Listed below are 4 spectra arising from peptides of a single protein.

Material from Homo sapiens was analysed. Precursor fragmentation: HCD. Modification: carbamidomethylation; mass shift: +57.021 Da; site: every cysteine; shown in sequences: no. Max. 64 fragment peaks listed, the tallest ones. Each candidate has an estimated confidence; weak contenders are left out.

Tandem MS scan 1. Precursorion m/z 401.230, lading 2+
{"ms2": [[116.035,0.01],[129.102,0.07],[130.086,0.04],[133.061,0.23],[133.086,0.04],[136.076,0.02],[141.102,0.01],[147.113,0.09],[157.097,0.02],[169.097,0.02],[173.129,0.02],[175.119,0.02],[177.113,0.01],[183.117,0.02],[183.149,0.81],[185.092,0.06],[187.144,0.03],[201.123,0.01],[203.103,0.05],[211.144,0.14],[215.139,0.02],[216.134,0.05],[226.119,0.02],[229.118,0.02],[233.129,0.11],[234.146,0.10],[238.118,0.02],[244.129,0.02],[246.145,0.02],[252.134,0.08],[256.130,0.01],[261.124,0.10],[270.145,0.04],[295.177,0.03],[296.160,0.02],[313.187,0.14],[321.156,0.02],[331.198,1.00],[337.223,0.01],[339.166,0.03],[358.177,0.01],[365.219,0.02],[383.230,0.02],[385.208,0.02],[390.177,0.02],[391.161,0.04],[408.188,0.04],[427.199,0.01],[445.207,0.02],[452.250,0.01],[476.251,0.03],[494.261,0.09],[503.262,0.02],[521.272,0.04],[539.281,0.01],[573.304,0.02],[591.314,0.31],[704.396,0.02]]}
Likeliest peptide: PLPYPSK [0.99]
Fragment ions: [(147.113, "y(1)"), (234.146, "y(2)"), (331.198, "y(3)"), (494.261, "y(4)"), (591.314, "y(5)"), (296.160, "y(5)++"), (704.396, "y(6)"), (211.144, "b(2)"), (129.102, "y(1)-H2O"), (130.086, "y(1)-NH3"), (216.134, "y(2)-H2O"), (313.187, "y(3)-H2O"), (476.251, "y(4)-H2O"), (573.304, "y(5)-H2O"), (183.149, "a(2)"), (157.097, "int PS-CO"), (185.092, "int PS"), (233.129, "int PY-CO"), (261.124, "int PY"), (358.177, "int PYP"), (445.207, "int PYPS"), (136.076, "imm. Y")]

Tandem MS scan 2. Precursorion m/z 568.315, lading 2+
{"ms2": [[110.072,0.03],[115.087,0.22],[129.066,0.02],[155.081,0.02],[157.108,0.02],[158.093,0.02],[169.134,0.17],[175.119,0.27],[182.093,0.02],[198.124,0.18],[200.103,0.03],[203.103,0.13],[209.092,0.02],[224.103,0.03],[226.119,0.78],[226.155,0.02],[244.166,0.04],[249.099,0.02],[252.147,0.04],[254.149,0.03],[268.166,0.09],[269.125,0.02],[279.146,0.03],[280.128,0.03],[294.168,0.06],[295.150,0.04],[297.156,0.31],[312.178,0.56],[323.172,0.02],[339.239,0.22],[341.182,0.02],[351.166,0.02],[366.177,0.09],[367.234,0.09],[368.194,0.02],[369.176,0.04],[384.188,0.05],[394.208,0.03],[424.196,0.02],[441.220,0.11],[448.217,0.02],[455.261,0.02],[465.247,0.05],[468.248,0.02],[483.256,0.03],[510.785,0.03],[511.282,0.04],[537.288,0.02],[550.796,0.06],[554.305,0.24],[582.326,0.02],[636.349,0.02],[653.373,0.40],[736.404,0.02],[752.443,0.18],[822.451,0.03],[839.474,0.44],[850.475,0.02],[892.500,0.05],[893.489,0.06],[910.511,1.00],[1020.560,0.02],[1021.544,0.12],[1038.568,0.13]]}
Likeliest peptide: PQASVVLEHR [0.99]
Fragment ions: [(175.119, "y(1)"), (312.178, "y(2)"), (441.220, "y(3)"), (554.305, "y(4)"), (653.373, "y(5)"), (752.443, "y(6)"), (839.474, "y(7)"), (910.511, "y(8)"), (1038.568, "y(9)"), (226.119, "b(2)"), (297.156, "b(3)"), (384.188, "b(4)"), (483.256, "b(5)"), (582.326, "b(6)"), (157.108, "y(1)-H2O"), (158.093, "y(1)-NH3"), (294.168, "y(2)-H2O"), (295.150, "y(2)-NH3"), (424.196, "y(3)-NH3"), (636.349, "y(5)-NH3"), (822.451, "y(7)-NH3"), (892.500, "y(8)-H2O"), (893.489, "y(8)-NH3"), (1020.560, "y(9)-H2O"), (1021.544, "y(9)-NH3"), (510.785, "y(9)-H2O++"), (209.092, "b(2)-NH3"), (279.146, "b(3)-H2O"), (280.128, "b(3)-NH3"), (366.177, "b(4)-H2O"), (465.247, "b(5)-H2O"), (198.124, "a(2)"), (455.261, "a(5)"), (200.103, "int QA"), (110.072, "imm. H"), (511.282, "y(9)-H2O++ iso1")]

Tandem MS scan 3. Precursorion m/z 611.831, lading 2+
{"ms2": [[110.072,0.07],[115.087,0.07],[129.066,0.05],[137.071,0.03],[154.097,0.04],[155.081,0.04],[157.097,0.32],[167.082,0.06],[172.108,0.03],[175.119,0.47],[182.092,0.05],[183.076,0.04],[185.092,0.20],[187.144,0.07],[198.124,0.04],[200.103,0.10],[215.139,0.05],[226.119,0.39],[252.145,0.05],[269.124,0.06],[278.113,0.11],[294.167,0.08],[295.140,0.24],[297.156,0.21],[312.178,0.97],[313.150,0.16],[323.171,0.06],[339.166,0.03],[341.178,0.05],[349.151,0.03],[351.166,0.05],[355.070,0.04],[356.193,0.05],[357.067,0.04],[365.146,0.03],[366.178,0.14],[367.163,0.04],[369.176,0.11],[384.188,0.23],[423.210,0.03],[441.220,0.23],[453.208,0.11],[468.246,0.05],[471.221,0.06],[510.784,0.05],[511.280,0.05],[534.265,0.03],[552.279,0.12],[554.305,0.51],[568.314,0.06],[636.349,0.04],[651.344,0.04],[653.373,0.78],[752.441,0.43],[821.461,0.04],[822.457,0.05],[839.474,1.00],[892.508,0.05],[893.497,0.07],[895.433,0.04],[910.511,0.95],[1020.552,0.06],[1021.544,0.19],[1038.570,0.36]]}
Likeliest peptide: SPQASVVLEHR [0.99]
Fragment ions: [(175.119, "y(1)"), (312.178, "y(2)"), (441.220, "y(3)"), (554.305, "y(4)"), (653.373, "y(5)"), (752.441, "y(6)"), (839.474, "y(7)"), (910.511, "y(8)"), (1038.570, "y(9)"), (568.314, "y(10)++"), (185.092, "b(2)"), (313.150, "b(3)"), (384.188, "b(4)"), (471.221, "b(5)"), (294.167, "y(2)-H2O"), (423.210, "y(3)-H2O"), (636.349, "y(5)-NH3"), (821.461, "y(7)-H2O"), (892.508, "y(8)-H2O"), (1020.552, "y(9)-H2O"), (1021.544, "y(9)-NH3"), (510.784, "y(9)-H2O++"), (511.280, "y(9)-NH3++"), (167.082, "b(2)-H2O"), (295.140, "b(3)-H2O"), (366.178, "b(4)-H2O"), (367.163, "b(4)-NH3"), (453.208, "b(5)-H2O"), (552.279, "b(6)-H2O"), (651.344, "b(7)-H2O"), (157.097, "a(2)"), (356.193, "a(4)"), (172.108, "int QA-CO"), (198.124, "int PQ-CO"), (200.103, "int QA"), (226.119, "int PQ"), (297.156, "int PQA"), (110.072, "imm. H")]

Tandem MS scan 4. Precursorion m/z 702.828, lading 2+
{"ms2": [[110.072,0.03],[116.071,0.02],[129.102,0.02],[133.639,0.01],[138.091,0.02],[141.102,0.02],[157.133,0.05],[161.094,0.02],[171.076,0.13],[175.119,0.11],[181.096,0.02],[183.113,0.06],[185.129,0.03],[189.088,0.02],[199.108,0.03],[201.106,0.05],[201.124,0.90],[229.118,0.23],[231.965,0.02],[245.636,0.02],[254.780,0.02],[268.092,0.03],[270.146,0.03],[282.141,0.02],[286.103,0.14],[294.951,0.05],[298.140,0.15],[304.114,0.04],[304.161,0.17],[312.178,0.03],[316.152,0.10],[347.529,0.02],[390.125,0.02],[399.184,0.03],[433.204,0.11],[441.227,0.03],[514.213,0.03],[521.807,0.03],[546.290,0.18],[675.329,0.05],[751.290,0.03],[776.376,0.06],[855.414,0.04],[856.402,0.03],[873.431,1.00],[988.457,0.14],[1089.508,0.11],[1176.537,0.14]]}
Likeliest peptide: DLSTDPTELEER [0.99]
Fragment ions: [(175.119, "y(1)"), (304.161, "y(2)"), (433.204, "y(3)"), (546.290, "y(4)"), (675.329, "y(5)"), (776.376, "y(6)"), (873.431, "y(7)"), (988.457, "y(8)"), (1089.508, "y(9)"), (1176.537, "y(10)"), (229.118, "b(2)"), (316.152, "b(3)"), (855.414, "y(7)-H2O"), (856.402, "y(7)-NH3"), (298.140, "b(3)-H2O"), (399.184, "b(4)-H2O"), (514.213, "b(5)-H2O"), (201.124, "a(2)"), (161.094, "int ST-CO"), (171.076, "int ST-H2O"), (181.096, "int PT-H2O"), (189.088, "int ST"), (199.108, "int PT"), (286.103, "int STD-H2O"), (304.114, "int STD")]

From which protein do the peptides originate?
Break repair meiotic recombinase recruitment factor 1 (BRME1, Q0VDD7).

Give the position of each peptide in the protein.
DLSTDPTELEER (341-352), SPQASVVLEHR (476-486), PQASVVLEHR (477-486), PLPYPSK (647-653).

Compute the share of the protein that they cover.
30 of its 668 residues (4%).